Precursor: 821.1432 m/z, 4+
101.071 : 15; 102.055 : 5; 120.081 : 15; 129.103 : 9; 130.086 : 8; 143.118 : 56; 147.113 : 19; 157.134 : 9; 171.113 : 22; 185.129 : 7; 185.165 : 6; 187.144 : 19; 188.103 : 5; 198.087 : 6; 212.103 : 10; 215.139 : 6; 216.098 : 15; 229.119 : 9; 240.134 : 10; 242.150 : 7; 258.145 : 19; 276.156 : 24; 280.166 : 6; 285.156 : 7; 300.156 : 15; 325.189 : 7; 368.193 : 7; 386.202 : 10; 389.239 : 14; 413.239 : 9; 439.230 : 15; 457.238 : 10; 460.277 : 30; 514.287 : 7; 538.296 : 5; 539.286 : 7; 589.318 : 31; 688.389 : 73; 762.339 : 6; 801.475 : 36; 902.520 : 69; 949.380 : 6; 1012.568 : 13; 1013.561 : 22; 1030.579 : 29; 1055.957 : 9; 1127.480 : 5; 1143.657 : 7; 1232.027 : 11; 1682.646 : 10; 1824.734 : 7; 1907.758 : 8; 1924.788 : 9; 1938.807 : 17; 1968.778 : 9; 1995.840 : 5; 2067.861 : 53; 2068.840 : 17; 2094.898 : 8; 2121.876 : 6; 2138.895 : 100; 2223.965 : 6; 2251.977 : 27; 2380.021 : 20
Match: GLNTAVGDEGGFAPNLGSNEEALQTIVEAIEK, carrying a calcium ion in place of two protons (+37.947 Da) at an undetermined site [highly likely]
Organism: Bacillus subtilis
Assignments: Q immonium at 101.071; E immonium at 102.055; F immonium at 120.081; y1-H2O at 129.103; y1-NH3 at 130.086; a2 at 143.118; y1 at 147.113; internal-AL-CO at 157.134; b2 at 171.113; internal-AL at 185.129; internal-TI-CO at 187.144; internal-NT-CO at 188.103; internal-NT-H2O at 198.087; internal-PN at 212.103; internal-TI at 215.139; internal-NT at 216.098; internal-VE at 229.119; internal-LQ at 242.150; y2-H2O at 258.145; y2 at 276.156; b3 at 285.156; internal-VEA at 300.156; internal-PNL at 325.189; b4-H2O at 368.193; b4 at 386.202; y3 at 389.239; internal-IVEA at 413.239; b5-H2O at 439.230; b5 at 457.238; y4 at 460.277; b6-H2O at 538.296; b6-NH3 at 539.286; y5 at 589.318; y6 at 688.389; y7 at 801.475; y8 at 902.520; y9-H2O at 1012.568; y9-NH3 at 1013.561; y9 at 1030.579; y10 at 1143.657; b20 at 1938.807; b21 at 2067.861; b22-NH3 at 2121.876; b22 at 2138.895; b23 at 2251.977; b24 at 2380.021

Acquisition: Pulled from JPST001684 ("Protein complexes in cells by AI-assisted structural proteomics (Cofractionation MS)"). The sample comes from Bacillus subtilis subsp. subtilis str. 168. Sample conditions: strain: 168. Digestion was done with trypsin. Data were collected on Q Exactive.